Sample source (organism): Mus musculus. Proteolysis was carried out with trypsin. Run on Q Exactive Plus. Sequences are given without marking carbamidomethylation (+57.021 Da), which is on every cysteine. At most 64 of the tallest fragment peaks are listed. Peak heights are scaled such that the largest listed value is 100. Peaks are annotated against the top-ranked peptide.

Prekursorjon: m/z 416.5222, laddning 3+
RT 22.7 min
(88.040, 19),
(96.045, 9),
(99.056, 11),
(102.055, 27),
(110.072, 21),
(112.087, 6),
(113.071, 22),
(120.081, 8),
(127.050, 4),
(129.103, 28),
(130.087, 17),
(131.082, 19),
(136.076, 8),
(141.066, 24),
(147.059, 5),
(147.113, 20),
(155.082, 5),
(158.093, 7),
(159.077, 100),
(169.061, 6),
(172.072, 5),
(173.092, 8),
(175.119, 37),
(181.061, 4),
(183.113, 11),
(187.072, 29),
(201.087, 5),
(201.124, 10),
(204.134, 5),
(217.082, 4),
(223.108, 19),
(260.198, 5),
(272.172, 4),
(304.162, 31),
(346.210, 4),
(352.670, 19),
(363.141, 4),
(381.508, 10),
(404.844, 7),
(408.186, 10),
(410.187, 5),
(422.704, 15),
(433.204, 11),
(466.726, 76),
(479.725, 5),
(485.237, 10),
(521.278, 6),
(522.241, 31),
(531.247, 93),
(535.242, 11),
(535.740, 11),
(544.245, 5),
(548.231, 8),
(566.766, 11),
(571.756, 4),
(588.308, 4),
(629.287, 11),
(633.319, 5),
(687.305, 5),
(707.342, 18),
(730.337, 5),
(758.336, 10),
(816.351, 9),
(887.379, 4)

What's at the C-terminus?
The residue is arginine (R).

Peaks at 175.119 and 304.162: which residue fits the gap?
Observed 129.043, residue mass 129.043, matched to glutamate (E).

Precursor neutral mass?
Applying (m/z − 1.00728) × 3 yields 1246.545 Da.

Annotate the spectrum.
175.119,y1 +R
304.162,y2 +E
433.204,y3 +E
548.231,y4 +D
352.670,y5++ +R
466.726,y7++ +VE
531.247,y8++ +E
566.766,y9++ +A
187.072,b2 +DA
158.093,y1-NH3
687.305,y5-NH3
816.351,y6-NH3
522.241,y8-H2O++
169.061,b2-H2O
88.040,a1
159.077,a2
173.092,AE-CO internal
201.087,AE internal
102.055,immonium E
112.087,immonium R-NH3

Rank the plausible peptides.
DAEVERDEER (confidence 0.99)

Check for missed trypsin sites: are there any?
1, located after R6.

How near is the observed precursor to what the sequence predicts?
The m/z should be 416.5215 in theory, so the error is +1.8 ppm.